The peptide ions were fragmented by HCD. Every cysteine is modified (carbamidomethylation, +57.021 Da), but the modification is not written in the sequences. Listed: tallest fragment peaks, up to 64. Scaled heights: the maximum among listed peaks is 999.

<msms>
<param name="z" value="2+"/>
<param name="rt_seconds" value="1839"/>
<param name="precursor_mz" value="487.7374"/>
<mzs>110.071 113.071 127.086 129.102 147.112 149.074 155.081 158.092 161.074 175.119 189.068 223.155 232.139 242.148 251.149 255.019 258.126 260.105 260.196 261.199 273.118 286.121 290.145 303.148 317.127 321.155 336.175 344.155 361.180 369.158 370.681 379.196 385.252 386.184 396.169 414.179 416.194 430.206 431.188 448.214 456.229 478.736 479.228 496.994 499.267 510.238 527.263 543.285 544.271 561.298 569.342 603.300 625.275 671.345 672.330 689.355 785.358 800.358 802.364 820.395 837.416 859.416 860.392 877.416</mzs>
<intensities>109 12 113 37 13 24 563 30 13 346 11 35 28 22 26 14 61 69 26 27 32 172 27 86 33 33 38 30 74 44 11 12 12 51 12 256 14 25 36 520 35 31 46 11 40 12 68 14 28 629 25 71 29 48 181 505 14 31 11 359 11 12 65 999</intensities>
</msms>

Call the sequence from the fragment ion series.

Neutral precursor mass: 973.460 Da, from m/z 487.7374 at charge 2+.

y ions read from the C-terminal end; the starting point is water plus a proton (19.018):
y1 175.119: +156.101 = R
y2 290.145: +115.026 = D
y3 361.180: +71.035 = A
y4 448.214: +87.034 = S
y5 561.298: +113.084 = L/I
y6 689.355: +128.057 = Q
y7 820.395: +131.040 = M
y8 877.416: +57.021 = G
Delta (MH+ - last y): 97.05 = P

The b ladder begins at 1.007 (a proton) and is read from the N-terminus:
b2 155.081: +154.074 = possibly G + P (order not shown)
b3 286.121: +131.040 = M
b4 414.179: +128.058 = Q
b5 527.263: +113.084 = L/I
b 800.358: +273.095 = possibly C(+57.02) + L/I, or S + W (order not shown)
(MH+ - H2O) less the final b ion: 156.10 = R

The matched sequence, PGMQLSADR, has a theoretical mass of 973.465 Da. Telling L from I takes more than these masses.

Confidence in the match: confident, 99%
Annotated peaks: a2 (127.086), b2 (155.081), y1-NH3 (158.092), internal GM-CO (161.074), y1 (175.119), internal GM (189.068), internal QL (242.148), a3 (258.126), internal MQ (260.105), y2-NH3 (273.118), b3 (286.121), y2 (290.145), internal GMQ (317.127), y6-H2O^2 (336.175), y3-NH3 (344.155), y3 (361.180), a4 (386.184), b4-H2O (396.169), b4 (414.179), y4-H2O (430.206), y4-NH3 (431.188), y4 (448.214), p-H2O^2 (478.736), p-NH3^2 (479.228), a5 (499.267), b5-NH3 (510.238), b5 (527.263), y5-H2O (543.285), y5-NH3 (544.271), y5 (561.298), y6-H2O (671.345), y6-NH3 (672.330), y6 (689.355), b8 (800.358), y7 (820.395), y8-NH3 (860.392), y8 (877.416)